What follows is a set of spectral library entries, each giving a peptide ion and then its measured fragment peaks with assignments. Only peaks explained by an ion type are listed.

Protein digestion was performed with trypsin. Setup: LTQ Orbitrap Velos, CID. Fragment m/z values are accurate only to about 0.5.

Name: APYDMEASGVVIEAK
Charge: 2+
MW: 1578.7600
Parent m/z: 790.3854
| m/z (Th) | RelativeIntensity | assignment |
| :--- | :--- | :--- |
| 447.19 | 33 | b4+ |
| 460.27 | 25 | y4+ |
| 559.44 | 31 | y5+ |
| 578.21 | 16 | b5+ |
| 715.52 | 71 | y7+ |
| 716.51 | 21 | y7+ 13C |
| 755.11 | 94 | y14++ |
| 778.38 | 26 | b7+ |
| 779.36 | 16 | b7+ 13C |
| 781.64 | 63 | precursor-H2O++ |
| 802.52 | 70 | y8+ |
| 803.58 | 24 | y8+ 13C |
| 873.55 | 100 | y9+ |
| 874.52 | 60 | y9+ 13C |
| 1002.61 | 91 | y10+ |
| 1003.58 | 54 | y10+ 13C |
| 1021.45 | 26 | b10+ |
| 1120.57 | 25 | b11+ |
| 1133.65 | 53 | y11+ |
| 1134.67 | 34 | y11+ 13C |
| 1233.59 | 21 | b12+ |
| 1248.73 | 40 | y12+ |
| 1249.68 | 27 | y12+ 13C |
| 1362.66 | 18 | b13+ |
| 1411.75 | 27 | y13+ |
| 1412.72 | 21 | y13+ 13C |
| 1433.67 | 22 | b14+ |
Estimated confidence: very strong, 99%

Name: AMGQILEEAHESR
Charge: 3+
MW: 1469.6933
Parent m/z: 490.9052
| m/z (Th) | RelativeIntensity | assignment |
| :--- | :--- | :--- |
| 203.06 | 2 | b2+ |
| 429.26 | 3 | y7++ |
| 542.42 | 9 | y9++ |
| 606.48 | 3 | y10++ |
| 635.01 | 100 | y11++ |
Estimated confidence: very strong, 99%

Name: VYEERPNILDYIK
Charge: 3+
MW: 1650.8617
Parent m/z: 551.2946
| m/z (Th) | RelativeIntensity | assignment |
| :--- | :--- | :--- |
| 235.06 | 7 | a2+ |
| 263.10 | 5 | b2+ |
| 518.42 | 3 | y12+++ |
| 631.07 | 12 | y10++ |
| 686.61 | 4 | y11-H2O++ |
| 695.57 | 100 | y11++ |
| 777.14 | 30 | y12++ |
Estimated confidence: very strong, 99%